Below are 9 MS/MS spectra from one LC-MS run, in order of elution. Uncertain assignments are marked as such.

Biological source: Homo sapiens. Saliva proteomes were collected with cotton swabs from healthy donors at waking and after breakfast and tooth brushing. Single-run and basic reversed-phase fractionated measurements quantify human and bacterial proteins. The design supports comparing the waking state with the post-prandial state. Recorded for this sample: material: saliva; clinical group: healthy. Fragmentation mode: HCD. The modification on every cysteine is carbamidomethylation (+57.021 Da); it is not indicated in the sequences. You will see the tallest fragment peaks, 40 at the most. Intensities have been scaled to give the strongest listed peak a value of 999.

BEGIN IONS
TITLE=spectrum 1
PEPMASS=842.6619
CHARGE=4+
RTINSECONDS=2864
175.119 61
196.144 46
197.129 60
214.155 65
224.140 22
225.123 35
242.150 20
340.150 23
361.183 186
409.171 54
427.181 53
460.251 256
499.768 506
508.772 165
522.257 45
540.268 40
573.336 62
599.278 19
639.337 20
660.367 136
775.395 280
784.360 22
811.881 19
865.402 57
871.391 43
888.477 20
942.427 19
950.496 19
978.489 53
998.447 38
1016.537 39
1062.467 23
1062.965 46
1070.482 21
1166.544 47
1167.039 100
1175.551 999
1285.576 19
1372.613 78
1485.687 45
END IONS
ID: QEIATYRRLLEGEDAHLSSQQASGQSYSSR
Certainty: fairly confident
Alternative assignments: QIEATYRRLLEGEDAHLSSQQASGQSYSSR (doubtful)
Monoisotopic mass: 3366.6189 Da; Source protein: Keratin, type I cytoskeletal 16 (KRT16, P08779); Taxon: Homo sapiens; Neutral mass: 3366.618 Da; Order not fixed by the main ion series: Q1-R8, E11-A15, S19-Q20, G24-Q25, S26-S29
What each peak is (best match):
175.119,y1
599.278,y5
784.360,y7
811.881,y15²⁺
871.391,y8
942.427,y9
1062.467,y20²⁺
1062.965,y20²⁺ isotope
1070.482,y10
1166.544,y22-H2O²⁺
1167.039,y22-NH3²⁺
1175.551,y22²⁺
1285.576,y12
1372.613,y13
1485.687,y14

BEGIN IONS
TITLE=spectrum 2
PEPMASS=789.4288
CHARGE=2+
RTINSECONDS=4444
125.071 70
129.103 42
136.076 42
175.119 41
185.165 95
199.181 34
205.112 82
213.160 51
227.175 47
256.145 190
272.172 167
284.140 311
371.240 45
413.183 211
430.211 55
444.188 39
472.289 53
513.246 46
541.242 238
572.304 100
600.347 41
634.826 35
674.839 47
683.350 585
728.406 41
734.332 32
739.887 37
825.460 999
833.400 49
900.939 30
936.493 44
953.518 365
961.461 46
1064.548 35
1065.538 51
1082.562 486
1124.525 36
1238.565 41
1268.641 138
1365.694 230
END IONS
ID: VLPWEQPQQTVPR
Certainty: confident
Monoisotopic mass: 1576.8362 Da; Source protein: Odontogenic ameloblast-associated protein (ODAM, A1E959); Taxon: Homo sapiens; Neutral mass: 1576.843 Da; Order not fixed by the main ion series: none
What each peak is:
175.119,y1
185.165,a2
213.160,b2
256.145,int. PW-CO
272.172,y2
284.140,int. PW
371.240,y3
413.183,int. PWE
444.188,int. WEQ
472.289,y4
541.242,int. PWEQ
600.347,y5
634.826,y10²⁺
674.839,y11-NH3²⁺
683.350,y11²⁺
728.406,y6
739.887,y12²⁺
825.460,y7
936.493,y8-NH3
953.518,y8
1064.548,y9-H2O
1065.538,y9-NH3
1082.562,y9
1268.641,y10
1365.694,y11

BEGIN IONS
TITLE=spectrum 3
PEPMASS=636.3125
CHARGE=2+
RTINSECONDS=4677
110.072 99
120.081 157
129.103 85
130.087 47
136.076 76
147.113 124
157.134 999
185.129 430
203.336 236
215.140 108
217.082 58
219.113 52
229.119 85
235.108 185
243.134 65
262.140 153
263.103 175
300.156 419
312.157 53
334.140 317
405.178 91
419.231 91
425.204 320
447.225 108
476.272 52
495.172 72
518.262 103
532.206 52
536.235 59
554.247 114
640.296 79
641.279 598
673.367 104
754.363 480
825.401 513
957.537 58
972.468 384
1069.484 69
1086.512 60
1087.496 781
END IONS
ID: ALDFAISEYN(+0.98)K
Certainty: confident
Monoisotopic mass: 1270.6081 Da; Source protein: Cystatin-D (CST5, P28325); Taxon: Homo sapiens; Neutral mass: 1270.610 Da; Order not fixed by the main ion series: A1-L2
What each peak is:
120.081,F immonium
129.103,y1-H2O
130.087,y1-NH3
136.076,Y immonium
147.113,y1
157.134,a2
185.129,b2
217.082,int. SE
219.113,int. FA
229.119,int. LD
235.108,int. DF-CO
262.140,y2
263.103,int. DF
300.156,b3
334.140,int. DFA
419.231,a4
425.204,y3
447.225,b4
495.172,int. SEYN(+0.98)
518.262,b5
536.235,y4-H2O
554.247,y4
641.279,y5
754.363,y6
825.401,y7
972.468,y8
1069.484,y9-H2O
1087.496,y9

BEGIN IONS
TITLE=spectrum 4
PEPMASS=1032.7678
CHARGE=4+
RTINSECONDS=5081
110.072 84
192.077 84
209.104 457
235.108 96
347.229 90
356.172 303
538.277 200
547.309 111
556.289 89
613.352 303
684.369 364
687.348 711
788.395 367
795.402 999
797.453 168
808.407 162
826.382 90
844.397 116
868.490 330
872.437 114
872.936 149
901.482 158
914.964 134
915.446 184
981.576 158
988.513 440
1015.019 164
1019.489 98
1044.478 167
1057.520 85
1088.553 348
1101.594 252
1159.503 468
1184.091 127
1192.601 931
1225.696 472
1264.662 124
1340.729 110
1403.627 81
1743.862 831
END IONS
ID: (+43.01)-KADGSPVNTGVETTTPSKQSNNKYAASSYLSLTPEQWK
Certainty: tentative
Neutral mass: 4127.042 Da
What each peak is:
687.348,y5
788.395,y6
872.437,y15²⁺
872.936,y15²⁺ isotope
901.482,y7
988.513,y8
1101.594,y9
1184.091,b23-H2O²⁺
1264.662,y10
1743.862,y15

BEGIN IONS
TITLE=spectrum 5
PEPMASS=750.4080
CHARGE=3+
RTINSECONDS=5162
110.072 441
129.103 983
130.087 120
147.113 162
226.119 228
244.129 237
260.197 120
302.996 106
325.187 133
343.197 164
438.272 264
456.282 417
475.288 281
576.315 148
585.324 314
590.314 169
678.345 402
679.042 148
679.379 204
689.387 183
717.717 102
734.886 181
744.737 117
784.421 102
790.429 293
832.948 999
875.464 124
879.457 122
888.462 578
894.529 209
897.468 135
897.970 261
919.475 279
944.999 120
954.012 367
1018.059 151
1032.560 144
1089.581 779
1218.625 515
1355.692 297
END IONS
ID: VDKLEPVLHEGLETVDNTLK
Certainty: confident
Monoisotopic mass: 2248.1951 Da; Source protein: BPI fold-containing family A member 2 (BPIFA2, Q96DR5); Taxon: Homo sapiens; Neutral mass: 2248.202 Da; Order not fixed by the main ion series: V1-D2, N17-T18
What each peak is:
110.072,H immonium
129.103,y1-H2O
130.087,y1-NH3
147.113,y1
244.129,int. DK
260.197,y2
325.187,b3-H2O
343.197,b3
438.272,b4-H2O
456.282,b4
475.288,y4
576.315,int. PVLHE
585.324,b5
590.314,y5
678.345,y12²⁺
679.042,y18³⁺
679.379,y18³⁺ isotope
689.387,y6
734.886,y13²⁺
744.737,p-NH3³⁺
784.421,y14²⁺
790.429,y7
832.948,y15²⁺
879.457,b16-NH3²⁺
888.462,y16-H2O²⁺
894.529,b8
897.468,y16²⁺
897.970,y16²⁺ isotope
919.475,y8
954.012,y17²⁺
1018.059,y18²⁺
1032.560,y9
1089.581,y10
1218.625,y11
1355.692,y12

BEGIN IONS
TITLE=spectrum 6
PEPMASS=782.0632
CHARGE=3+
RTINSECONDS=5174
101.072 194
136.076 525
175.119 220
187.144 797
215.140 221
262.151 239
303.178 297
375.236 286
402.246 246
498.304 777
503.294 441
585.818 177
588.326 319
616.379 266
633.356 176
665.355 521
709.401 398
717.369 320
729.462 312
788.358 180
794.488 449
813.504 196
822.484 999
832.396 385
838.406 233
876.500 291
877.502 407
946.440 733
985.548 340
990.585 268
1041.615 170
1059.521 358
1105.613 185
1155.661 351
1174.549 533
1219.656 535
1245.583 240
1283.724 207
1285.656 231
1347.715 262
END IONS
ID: DRIIPGGIYNADLNDEWVQR
Certainty: confident
Monoisotopic mass: 2343.1608 Da; Source protein: Cystatin-SN (CST1, P01037); Taxon: Homo sapiens; Neutral mass: 2343.168 Da; Order not fixed by the main ion series: D1-I4, P5-G7
What each peak is:
101.072,Q immonium
136.076,Y immonium
175.119,y1
303.178,y2
402.246,y3
498.304,b4
585.818,b11²⁺
588.326,y4
709.401,b7
717.369,y5
794.488,a8
822.484,b8
832.396,y6
946.440,y7
985.548,b9
1059.521,y8
1174.549,y9
1245.583,y10
1285.656,b12

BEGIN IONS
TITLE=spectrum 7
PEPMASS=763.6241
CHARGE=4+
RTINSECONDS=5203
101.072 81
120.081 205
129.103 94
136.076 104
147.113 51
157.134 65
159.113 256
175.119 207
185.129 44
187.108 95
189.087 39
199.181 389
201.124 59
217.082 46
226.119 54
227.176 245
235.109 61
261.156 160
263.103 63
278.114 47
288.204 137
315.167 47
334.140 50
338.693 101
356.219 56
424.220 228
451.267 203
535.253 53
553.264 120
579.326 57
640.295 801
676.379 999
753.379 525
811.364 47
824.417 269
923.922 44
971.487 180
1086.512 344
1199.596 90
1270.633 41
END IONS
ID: LAGGIHATDLN(+0.98)DKSVQCALDFAISEYNK
Certainty: tentative
Alternative assignments: LAGGIHATDLNDKSVQ(+0.98)CALDFAISEYNK (doubtful)
Source protein: Cystatin-D (CST5, P28325); Taxon: Homo sapiens; Neutral mass: 3050.467 Da
What each peak is (best match):
101.072,Q immonium
120.081,F immonium
129.103,y1-H2O
136.076,Y immonium
147.113,y1
157.134,a2
159.113,int. SV-CO
185.129,b2
187.108,int. SV
189.087,int. TD-CO
201.124,int. IS
217.082,int. TD
235.109,int. DF-CO
261.156,y2
263.103,int. DF
278.114,int. YN
315.167,int. SVQ
334.140,int. DFA
424.220,y3
535.253,y4-H2O
553.264,y4
640.295,y5
753.379,y6
824.417,y7
971.487,y8
1086.512,y9
1199.596,y10
1270.633,y11

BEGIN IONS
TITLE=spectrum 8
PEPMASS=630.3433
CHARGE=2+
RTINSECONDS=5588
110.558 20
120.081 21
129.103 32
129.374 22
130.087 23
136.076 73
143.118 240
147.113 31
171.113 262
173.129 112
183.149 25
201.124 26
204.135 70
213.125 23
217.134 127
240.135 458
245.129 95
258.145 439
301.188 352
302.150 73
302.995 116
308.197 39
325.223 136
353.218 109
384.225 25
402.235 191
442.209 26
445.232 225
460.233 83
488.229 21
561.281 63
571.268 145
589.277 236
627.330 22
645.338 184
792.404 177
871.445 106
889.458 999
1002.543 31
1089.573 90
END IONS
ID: GLSLPFGWTPGK
Certainty: confident
Monoisotopic mass: 1258.6710 Da; Source protein: Lactoperoxidase (LPO, P22079); Taxon: Homo sapiens; Neutral mass: 1258.672 Da; Order not fixed by the main ion series: G1-L2, G7-W8
What each peak is:
120.081,F immonium
129.103,y1-H2O
130.087,y1-NH3
143.118,a2
147.113,y1
171.113,b2
173.129,int. LS-CO
201.124,int. LS
204.135,y2
217.134,int. PF-CO
240.135,b3-H2O
245.129,int. PF
258.145,b3
301.188,y3
302.150,int. PFG
353.218,b4-H2O
384.225,y4-H2O
402.235,y4
442.209,int. GWTP
445.232,y8²⁺
488.229,int. PFGW
589.277,int. PFGWT
627.330,y6-H2O
645.338,y6
792.404,y7
871.445,y8-H2O
889.458,y8
1002.543,y9
1089.573,y10

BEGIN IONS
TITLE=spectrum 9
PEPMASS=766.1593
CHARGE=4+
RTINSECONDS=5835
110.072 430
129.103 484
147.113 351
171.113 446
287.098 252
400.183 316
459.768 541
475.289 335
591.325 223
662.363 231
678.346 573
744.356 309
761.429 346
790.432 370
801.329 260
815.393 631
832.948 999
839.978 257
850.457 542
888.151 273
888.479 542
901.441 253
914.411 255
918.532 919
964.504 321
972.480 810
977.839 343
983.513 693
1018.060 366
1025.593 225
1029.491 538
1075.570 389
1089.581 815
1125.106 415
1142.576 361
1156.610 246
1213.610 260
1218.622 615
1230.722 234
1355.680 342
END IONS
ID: LGNDLSNVVDKLEPVLHEGLETVDNTLK
Certainty: confident
Monoisotopic mass: 3060.5979 Da; Source protein: BPI fold-containing family A member 2 (BPIFA2, Q96DR5); Taxon: Homo sapiens; Neutral mass: 3060.608 Da; Order not fixed by the main ion series: N3-D4, S6-V8, K11-E13, P14-L16, G19-E21, T22-D24, N25-L27
What each peak is:
110.072,H immonium
129.103,y1-H2O
147.113,y1
171.113,b2
287.098,int. GND
400.183,b4
475.289,y4
678.346,y12²⁺
790.432,y7
832.948,y15²⁺
850.457,y23³⁺
888.151,y24³⁺
888.479,y24³⁺ isotope
964.504,y26³⁺
983.513,y27³⁺
1018.060,y18²⁺
1075.570,y19²⁺
1089.581,y10
1125.106,y20²⁺
1218.622,y11
1355.680,y12